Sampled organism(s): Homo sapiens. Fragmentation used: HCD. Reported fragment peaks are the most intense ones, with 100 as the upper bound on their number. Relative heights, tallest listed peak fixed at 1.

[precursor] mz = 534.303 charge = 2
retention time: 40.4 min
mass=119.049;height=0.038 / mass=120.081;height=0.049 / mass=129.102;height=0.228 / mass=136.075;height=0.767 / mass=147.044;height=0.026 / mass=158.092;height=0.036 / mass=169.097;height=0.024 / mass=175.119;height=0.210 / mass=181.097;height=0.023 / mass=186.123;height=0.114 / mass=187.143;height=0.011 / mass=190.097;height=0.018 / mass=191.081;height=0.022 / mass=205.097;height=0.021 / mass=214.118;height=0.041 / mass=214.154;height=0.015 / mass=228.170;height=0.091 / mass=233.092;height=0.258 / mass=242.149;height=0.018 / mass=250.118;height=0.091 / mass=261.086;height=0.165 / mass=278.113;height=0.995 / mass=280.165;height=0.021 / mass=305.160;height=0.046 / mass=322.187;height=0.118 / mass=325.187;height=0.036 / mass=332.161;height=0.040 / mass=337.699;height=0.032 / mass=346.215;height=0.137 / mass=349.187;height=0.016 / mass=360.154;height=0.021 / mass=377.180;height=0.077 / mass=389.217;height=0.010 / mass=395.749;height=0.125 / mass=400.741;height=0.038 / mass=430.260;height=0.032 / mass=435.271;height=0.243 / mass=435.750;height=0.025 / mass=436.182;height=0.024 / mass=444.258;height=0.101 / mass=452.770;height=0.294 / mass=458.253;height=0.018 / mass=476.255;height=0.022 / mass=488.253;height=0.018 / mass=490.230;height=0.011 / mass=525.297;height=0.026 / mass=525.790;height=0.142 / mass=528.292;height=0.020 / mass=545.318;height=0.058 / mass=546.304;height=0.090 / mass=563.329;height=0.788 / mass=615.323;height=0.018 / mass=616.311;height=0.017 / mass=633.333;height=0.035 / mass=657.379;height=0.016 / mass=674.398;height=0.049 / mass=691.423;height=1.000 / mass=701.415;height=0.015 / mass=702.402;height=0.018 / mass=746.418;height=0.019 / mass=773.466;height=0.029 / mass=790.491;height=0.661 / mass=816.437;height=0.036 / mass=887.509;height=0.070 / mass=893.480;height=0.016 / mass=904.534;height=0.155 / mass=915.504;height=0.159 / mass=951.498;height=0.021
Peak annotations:
y5 691.423
b2 278.113
y4 563.329
Imm-Y 136.075
y6 790.491
y7++ 452.770
y3 435.271
y1 175.119
b2-NH3 261.086
y7 904.534
precursor-NH3++ 525.790
y5++ 346.215
y6++ 395.749
y2 322.187
internal NV-CO 186.123
y7-NH3++ 444.258
internal VK 228.170
a2 250.118
y4-NH3 546.304
b3 377.180
y7-NH3 887.509
y4-H2O 545.318
y5-NH3 674.398
Imm-F 120.081
y2-NH3 305.160
internal NV 214.118
y1-NH3 158.092
b5 633.333
y5-NH3++ 337.699
y6-NH3 773.466
precursor-H2O++ 525.297
b3-NH3 360.154
b6 746.418
b5-H2O 615.323
internal QL 242.149
b4-NH3 488.253
b5-NH3 616.311
b7 893.480
a3 349.187
internal QL-CO 214.154
internal QLF 389.217
Best candidate: YNVKQLFR
Confidence: 0.99
Lower-ranked matches: n/a
Modifications: none; Elemental formula: C50H78N14O12; Monoisotopic mass: 1066.5924 Da; Neutral mass: 1066.591 Da; Order not fixed by the main ion series: none